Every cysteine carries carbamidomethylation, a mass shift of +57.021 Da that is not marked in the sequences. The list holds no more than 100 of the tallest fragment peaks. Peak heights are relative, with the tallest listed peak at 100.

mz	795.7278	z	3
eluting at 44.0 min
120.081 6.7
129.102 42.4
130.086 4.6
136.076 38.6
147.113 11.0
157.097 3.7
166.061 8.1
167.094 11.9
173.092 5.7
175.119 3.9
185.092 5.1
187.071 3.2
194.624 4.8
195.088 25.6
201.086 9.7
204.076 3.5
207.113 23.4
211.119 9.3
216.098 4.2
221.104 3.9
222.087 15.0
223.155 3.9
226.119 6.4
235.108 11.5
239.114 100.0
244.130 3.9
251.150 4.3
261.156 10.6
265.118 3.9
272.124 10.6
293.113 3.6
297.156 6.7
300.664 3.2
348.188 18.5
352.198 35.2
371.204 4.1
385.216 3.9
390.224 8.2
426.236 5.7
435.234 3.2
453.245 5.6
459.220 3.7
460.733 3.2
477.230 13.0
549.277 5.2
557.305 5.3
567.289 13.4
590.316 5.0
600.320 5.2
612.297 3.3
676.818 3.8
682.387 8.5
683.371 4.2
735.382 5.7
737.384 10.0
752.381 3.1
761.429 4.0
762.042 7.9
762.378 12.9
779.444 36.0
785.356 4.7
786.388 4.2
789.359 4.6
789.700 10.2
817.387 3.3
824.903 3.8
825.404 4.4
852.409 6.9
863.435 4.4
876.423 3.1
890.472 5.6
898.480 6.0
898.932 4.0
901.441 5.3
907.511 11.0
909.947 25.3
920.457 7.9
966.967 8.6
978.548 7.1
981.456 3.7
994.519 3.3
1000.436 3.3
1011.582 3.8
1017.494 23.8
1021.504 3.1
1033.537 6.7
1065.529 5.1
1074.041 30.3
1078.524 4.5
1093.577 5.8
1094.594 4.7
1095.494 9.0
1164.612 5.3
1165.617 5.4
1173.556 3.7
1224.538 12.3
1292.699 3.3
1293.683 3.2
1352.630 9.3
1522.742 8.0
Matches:
- THITNPAQGLKENEDFIESNK (prob. 99%)
Modified residues: none
Elemental formula: C102H161N29O37
Precursor mass error: +0.3 ppm
Matched intensity: 58%
Bonds covered: 19 of 20
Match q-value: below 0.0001
Protein's organism: Dicentrarchus labrax
Marked peaks: 120.081 (imm(F)); 129.102 (y1-18); 130.086 (y1-17); 147.113 (y1); 211.119 (a2); 216.098 (TN internal); 221.104 (b2-18); 223.155 (HI-28 internal); 239.114 (b2); 244.130 (y2-17); 251.150 (HI internal); 261.156 (y2); 297.156 (PAQ internal); 348.188 (y3); 352.198 (b3); 426.236 (ITNP internal); 435.234 (b4-18); 453.245 (b4); 459.220 (y4-18); 460.733 (b9^2+); 477.230 (y4); 549.277 (b5-18); 567.289 (b5); 590.316 (y5); 676.818 (y11^2+); 735.382 (b7); 737.384 (y6); 762.042 (y20^3+); 762.378 (y20^3+ isotope); 817.387 (y14-17^2+); 824.903 (b15^2+); 825.404 (b15^2+ isotope); 852.409 (y7); 863.435 (b8); 901.441 (y16-17^2+); 909.947 (y16^2+); 920.457 (b9); 966.967 (y17^2+); 981.456 (y8); 1017.494 (y18^2+); 1033.537 (b10); 1065.529 (y19-17^2+); 1074.041 (y19^2+); 1095.494 (y9); 1224.538 (y10); 1352.630 (y11); 1522.742 (y13)

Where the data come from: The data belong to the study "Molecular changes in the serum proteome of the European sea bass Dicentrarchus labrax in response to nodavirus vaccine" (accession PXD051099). Sample origin: Dicentrarchus labrax. Serum proteins run briefly into SDS-PAGE, excised as a single band, trypsin digested; peptides separated by reverse-phase nanoLC (Vanquish Neo) and analysed label-free on an Orbitrap Exploris 480. Conditions of this sample: material: blood serum. The sample was digested using trypsin. Instrument = Orbitrap Exploris 480.